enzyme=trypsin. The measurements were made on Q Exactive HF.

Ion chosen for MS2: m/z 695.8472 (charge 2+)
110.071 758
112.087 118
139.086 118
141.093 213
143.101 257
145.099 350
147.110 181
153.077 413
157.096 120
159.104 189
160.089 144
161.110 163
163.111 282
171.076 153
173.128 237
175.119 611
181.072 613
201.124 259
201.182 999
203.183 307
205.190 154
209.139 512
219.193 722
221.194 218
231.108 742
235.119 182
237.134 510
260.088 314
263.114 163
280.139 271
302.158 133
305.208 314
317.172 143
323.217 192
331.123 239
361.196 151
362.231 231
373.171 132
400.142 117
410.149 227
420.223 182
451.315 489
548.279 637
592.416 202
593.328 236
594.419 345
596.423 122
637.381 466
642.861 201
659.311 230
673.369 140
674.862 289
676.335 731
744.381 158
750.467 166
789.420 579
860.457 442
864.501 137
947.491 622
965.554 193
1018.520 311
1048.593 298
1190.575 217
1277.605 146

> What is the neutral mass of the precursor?
Neutral mass: 1389.680 Da; formula: (m/z − 1.00728) × 2.

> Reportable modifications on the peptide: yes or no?
None to report.

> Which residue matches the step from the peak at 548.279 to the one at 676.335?
Gap: 128.056 | Match: glutamine (Q) | Residue mass: 128.059

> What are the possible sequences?
LSGDASAIQGATGSR
Confidence: 99%

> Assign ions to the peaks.
676.335 = y7, 548.279 = y6, 947.491 = y10, 175.119 = y1, 789.420 = y8, 860.457 = y9, 260.088 = internal SGD, 1018.520 = y11, 201.124 = b2, 331.123 = internal SGDA, 173.128 = a2, 659.311 = y7-NH3, 1190.575 = y13, 420.223 = y4, 1277.605 = y14, 373.171 = b4, 112.087 = R-NH3 immonium

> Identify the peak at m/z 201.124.
Ion: b2. m/z: 201.124. Corresponds to the first 2 residues (LS), charge 1+.